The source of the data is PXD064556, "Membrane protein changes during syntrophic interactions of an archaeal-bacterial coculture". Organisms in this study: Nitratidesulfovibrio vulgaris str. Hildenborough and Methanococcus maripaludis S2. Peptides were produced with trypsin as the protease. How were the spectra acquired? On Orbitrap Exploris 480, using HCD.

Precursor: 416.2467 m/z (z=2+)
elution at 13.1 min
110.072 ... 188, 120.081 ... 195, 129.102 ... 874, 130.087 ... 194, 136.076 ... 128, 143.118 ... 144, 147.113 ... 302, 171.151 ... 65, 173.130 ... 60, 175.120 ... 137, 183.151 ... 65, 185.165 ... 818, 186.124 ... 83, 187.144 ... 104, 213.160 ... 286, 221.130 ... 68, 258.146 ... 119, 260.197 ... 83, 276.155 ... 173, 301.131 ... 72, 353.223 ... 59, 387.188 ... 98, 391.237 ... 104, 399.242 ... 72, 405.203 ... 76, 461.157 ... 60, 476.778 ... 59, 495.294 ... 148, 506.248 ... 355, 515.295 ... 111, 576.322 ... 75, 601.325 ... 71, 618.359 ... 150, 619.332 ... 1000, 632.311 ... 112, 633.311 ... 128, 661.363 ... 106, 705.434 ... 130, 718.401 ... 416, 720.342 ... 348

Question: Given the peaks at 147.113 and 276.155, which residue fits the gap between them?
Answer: It works out to 129.042, which fits glutamate (E) (residue mass 129.043).

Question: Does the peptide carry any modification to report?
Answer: None.

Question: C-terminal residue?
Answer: K, that is, lysine.

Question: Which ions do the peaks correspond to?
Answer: 147.113 y1 +K; 276.155 y2 +E; 506.248 y4 +ET; 619.332 y5 +L; 718.401 y6 +V; 213.160 b2 +IV; 129.102 y1-H2O; 130.087 y1-NH3; 258.146 y2-H2O; 601.325 y5-H2O; 185.165 a2

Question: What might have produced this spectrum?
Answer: IVLETEK (prob. 90%) or IVLTEEK (prob. 10%)